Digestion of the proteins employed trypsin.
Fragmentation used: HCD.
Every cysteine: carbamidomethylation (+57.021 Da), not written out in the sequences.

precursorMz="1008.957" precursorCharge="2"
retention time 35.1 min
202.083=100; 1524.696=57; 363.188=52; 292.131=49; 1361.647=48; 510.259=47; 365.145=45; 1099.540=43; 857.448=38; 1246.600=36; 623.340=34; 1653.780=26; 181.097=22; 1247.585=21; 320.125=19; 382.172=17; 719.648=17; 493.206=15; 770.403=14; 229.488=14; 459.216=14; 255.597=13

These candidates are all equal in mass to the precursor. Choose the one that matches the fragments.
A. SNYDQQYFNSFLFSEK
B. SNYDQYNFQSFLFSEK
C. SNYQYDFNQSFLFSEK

Which one? C, SNYQYDFNQSFLFSEK.

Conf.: 99%
Peak labels: y3+ = 363.19, y4+ = 510.26, y5+ = 623.34, y6+ = 770.40, y7+ = 857.45, y9+ = 1099.54, y10+ = 1246.60, y11+ = 1361.65, y12+ = 1524.70, b2+ = 202.08, b3+ = 365.15, b4+ = 493.21, internal YQ = 292.13